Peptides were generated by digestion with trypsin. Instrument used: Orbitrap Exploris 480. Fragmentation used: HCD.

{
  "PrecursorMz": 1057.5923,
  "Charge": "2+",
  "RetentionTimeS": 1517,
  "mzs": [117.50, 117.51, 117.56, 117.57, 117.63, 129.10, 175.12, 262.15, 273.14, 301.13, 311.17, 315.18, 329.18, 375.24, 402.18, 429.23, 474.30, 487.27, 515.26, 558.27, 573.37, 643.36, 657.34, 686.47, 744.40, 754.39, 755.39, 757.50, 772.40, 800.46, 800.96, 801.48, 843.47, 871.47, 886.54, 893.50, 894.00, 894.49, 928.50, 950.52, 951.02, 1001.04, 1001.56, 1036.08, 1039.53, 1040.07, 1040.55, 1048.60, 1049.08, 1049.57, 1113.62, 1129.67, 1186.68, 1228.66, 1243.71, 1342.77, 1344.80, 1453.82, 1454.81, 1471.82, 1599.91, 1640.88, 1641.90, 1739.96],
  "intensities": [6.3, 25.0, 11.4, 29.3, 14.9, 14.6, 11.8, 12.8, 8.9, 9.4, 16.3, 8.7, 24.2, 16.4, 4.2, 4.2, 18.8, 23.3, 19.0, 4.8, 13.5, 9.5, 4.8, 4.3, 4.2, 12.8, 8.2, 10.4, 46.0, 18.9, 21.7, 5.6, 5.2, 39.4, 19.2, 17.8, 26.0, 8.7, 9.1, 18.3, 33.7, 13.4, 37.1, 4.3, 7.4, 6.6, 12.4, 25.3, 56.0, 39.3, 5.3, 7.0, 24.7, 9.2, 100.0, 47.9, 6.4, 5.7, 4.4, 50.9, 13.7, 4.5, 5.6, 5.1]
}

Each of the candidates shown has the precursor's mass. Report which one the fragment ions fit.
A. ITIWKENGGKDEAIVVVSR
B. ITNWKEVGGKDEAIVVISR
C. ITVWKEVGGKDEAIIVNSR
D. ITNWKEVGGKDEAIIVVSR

Selected: B, ITNWKEVGGKDEAIVVISR.

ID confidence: 99%
Fragment annotation: y1 (175.12); y2 (262.15); NW-CO internal (273.14); NW internal (301.13); b3-H2O (311.17); WK internal (315.18); b3 (329.18); y3 (375.24); TNW internal (402.18); NWK internal (429.23); y4 (474.30); a4 (487.27); b4 (515.26); NWKE internal (558.27); y5 (573.37); b5 (643.36); y6 (686.47); a6 (744.40); b6-H2O (754.39); b6-NH3 (755.39); y7 (757.50); b6 (772.40); y15^2 (800.46); y15^2 iso1 (800.96); a7 (843.47); b7 (871.47); y8 (886.54); y16^2 (893.50); y16^2 iso1 (894.00); b8 (928.50); y17^2 (950.52); y17^2 iso1 (951.02); y18^2 (1001.04); y9 (1001.56); precursor-H2O^2 (1048.60); precursor-NH3^2 (1049.08); b10 (1113.62); y10 (1129.67); y11 (1186.68); y12 (1243.71); y13 (1342.77); y14-H2O (1453.82); y14-NH3 (1454.81); y14 (1471.82); y15 (1599.91); b15 (1640.88); b16 (1739.96)